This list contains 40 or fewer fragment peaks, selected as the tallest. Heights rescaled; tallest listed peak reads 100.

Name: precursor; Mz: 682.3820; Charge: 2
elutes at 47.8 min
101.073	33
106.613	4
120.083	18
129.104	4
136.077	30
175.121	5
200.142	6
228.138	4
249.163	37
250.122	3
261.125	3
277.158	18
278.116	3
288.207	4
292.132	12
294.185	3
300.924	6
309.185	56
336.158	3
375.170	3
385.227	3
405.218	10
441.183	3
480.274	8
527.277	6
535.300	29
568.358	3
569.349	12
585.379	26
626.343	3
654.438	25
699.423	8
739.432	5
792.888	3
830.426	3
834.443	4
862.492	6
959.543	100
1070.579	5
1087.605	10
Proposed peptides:
#1 LYQPYNPSILR (secure)
Elemental formula: C64H98N16O17
Mass error: +14.6 ppm
Intensity explained: 68%
Cleavages seen: 7 of 10
Measured neutral mass: 1362.749 Da
Peptide ends: one end was not made by the enzyme
Order not shown by the fragments: L1-Y2, P7-I9
Assigned peaks: y8 959.543, a2 249.163, Imm-Q 101.073, Imm-Y 136.077, y9-H2O^2 535.300, y5 585.379, b2 277.158, internal-YQ 292.132, y9 1087.605, b3 405.218, y6 699.423, y8^2 480.274, y7 862.492, y1 175.121, y9-NH3 1070.579, y2 288.207, internal-YN-CO 250.122, y5-NH3 568.358, internal-YN 278.116, internal-PYN 375.170, internal-PY 261.125

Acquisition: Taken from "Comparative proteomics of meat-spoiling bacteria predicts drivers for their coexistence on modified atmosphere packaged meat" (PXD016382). Sample conditions: material: bacterial cells; medium: meat simulation medium; time: exponential growth phase. Digestion was done with trypsin. Acquisition details: instrument Q Exactive HF-X, fragmentation HCD.